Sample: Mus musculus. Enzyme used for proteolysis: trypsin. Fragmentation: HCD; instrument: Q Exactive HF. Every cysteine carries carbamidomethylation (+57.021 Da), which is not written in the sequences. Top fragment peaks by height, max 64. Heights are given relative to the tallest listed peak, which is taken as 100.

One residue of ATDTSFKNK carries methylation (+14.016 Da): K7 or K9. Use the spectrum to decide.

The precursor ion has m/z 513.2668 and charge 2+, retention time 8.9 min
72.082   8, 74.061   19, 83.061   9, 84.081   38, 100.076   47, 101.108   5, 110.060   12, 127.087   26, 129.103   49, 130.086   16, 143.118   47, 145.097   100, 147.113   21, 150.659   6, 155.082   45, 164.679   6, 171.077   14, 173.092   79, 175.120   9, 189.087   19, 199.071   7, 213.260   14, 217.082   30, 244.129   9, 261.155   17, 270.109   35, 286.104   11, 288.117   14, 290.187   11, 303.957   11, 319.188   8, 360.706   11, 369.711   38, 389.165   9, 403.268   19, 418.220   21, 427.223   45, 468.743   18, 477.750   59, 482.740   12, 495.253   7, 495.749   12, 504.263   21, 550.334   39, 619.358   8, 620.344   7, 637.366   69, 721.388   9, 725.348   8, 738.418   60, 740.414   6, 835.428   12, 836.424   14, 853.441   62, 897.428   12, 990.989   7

The modification lies on K7, hence ATDTSFK(+14.02)NK. ion(s): y1 at 147.113 and y2 at 261.155 | fits: K7 | does not fit: K9.

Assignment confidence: 0.90
Peak identities: 145.097 (a2), 173.092 (b2), 637.366 (y5), 853.441 (y7), 738.418 (y6), 477.750 (y8^2+), 129.103 (y1-H2O), 427.223 (y7^2+), 155.082 (b2-H2O), 550.334 (y4), 84.081 (imm. K-NH3), 369.711 (y6^2+), 270.109 (b3-H2O), 217.082 (internal TD), 504.263 (precursor-H2O^2+), 418.220 (y7-H2O^2+), 147.113 (y1), 189.087 (internal TS), 403.268 (y3), 74.061 (imm. T), 468.743 (y8-H2O^2+), 261.155 (y2), 130.086 (y1-NH3), 288.117 (b3), 836.424 (y7-NH3), 171.077 (internal TS-H2O), 835.428 (y7-H2O), 360.706 (y6-H2O^2+), 290.187 (internal FK(+14.02)), 244.129 (y2-NH3), 721.388 (y6-NH3), 389.165 (b4), 619.358 (y5-H2O), 319.188 (y5^2+), 199.071 (internal TD-H2O), 620.344 (y5-NH3), 101.108 (imm. K)